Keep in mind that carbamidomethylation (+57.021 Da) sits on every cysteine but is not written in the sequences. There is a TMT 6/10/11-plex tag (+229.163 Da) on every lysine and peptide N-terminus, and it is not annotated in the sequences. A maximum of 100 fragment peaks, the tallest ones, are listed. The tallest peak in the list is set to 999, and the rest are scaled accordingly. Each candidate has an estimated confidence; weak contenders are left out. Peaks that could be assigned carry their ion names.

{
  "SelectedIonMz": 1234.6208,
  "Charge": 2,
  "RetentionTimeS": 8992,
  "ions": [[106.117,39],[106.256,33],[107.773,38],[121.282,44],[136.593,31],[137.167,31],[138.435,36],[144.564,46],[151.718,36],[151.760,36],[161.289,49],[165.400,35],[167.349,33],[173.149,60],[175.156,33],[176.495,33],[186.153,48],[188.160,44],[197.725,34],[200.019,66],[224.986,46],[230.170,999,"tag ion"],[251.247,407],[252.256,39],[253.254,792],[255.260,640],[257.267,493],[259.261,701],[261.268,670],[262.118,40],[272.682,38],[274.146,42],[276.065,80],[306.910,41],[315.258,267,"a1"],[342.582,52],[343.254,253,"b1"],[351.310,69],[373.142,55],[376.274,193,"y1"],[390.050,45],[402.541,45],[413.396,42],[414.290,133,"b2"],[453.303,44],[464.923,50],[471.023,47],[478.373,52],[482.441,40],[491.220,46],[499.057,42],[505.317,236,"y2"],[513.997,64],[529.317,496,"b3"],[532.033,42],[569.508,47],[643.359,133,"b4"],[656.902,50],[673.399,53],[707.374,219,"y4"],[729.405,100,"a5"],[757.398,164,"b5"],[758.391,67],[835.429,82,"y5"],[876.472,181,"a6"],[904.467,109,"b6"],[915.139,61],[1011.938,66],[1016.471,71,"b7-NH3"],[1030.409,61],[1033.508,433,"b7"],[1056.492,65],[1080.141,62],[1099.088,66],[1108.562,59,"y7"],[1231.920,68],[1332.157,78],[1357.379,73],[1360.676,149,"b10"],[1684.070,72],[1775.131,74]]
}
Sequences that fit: {"IADNNFEVIDCLQSDEK": 0.99}
Formula: C100[13C]8H172N24[15N]2O37S
Monoisotopic mass: 2467.2307 Da
Mass error: -1.5 ppm
Explained intensity: 40%
Bond coverage: 12 of 16
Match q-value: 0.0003
Source protein: Golgi apparatus protein 1 (MGAL_10B091160, A0A8B6HJY5)
Position in protein: 130-146
Taxon: Mytilus galloprovincialis
Residues whose order the peaks leave open: V8-D10, C11-L12, S14-D15

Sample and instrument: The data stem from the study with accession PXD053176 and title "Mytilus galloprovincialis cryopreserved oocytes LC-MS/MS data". Species: Mytilus galloprovincialis. Sample conditions: material: oocytes; multiplexed conditions: seawater control, DMSO 1.5 M, ethylene glycol 1.5 M, each cryoprotectant with flash freezing or monitored slow freezing; fraction: 3. Proteins were subjected to digestion with trypsin. The experiment used LTQ Orbitrap Elite as its mass spectrometer.